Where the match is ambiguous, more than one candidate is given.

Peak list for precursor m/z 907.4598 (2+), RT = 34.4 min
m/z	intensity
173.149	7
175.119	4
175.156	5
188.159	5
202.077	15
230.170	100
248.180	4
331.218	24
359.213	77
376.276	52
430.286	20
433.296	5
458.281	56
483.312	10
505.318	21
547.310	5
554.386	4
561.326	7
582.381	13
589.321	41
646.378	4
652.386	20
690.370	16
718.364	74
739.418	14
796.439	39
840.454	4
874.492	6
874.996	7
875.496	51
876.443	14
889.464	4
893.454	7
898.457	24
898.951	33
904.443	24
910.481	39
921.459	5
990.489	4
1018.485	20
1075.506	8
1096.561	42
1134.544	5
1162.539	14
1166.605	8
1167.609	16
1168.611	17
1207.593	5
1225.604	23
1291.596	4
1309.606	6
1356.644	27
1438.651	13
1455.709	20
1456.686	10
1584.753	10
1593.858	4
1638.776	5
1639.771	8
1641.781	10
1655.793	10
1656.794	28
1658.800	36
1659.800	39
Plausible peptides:
1. [+229.1629]-EVMEWNGSFEK[+229.1629], 0.99
PTMs: a TMT 6/10/11-plex tag on the N-terminus and a TMT 6/10/11-plex tag on K11
Elemental formula: C76[13C]8H126N16[15N]2O24S
Calculated monoisotopic mass: 1812.9122 Da
Error: -4.0 ppm
Share of listed intensity explained: 71%
Bond coverage: 10 of 10
Protein match: SRPBCC domain-containing protein (EU348_09800, A0A411DM67)
Location: 93-103
Measured neutral mass: 1812.905 Da
Peak labels:
mz,ion
230.170,intact tag
359.213,b1
718.364,b4
458.281,b2
376.276,y1
1096.561,y7
589.321,b3
796.439,y5
910.481,y6
898.951,precursor-NH3++
1356.644,y9
904.443,b5
898.457,precursor-H2O++
331.218,a1
1225.604,y8
505.318,y2
652.386,y3
1455.709,y10
1018.485,b6
430.286,a2
690.370,a4
739.418,y4
1162.539,b8
876.443,a5
1438.651,b10
1075.506,b7
893.454,y6-NH3
561.326,a3
1309.606,b9
1207.593,y8-H2O
1134.544,a8
1291.596,b9-H2O
990.489,a6

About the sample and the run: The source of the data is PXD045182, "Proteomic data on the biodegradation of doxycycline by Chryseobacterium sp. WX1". The sample derives from Chryseobacterium sp. P567. Peptides were generated by digestion with trypsin. Spectra from Orbitrap Exploris 480, fragmentation method HCD.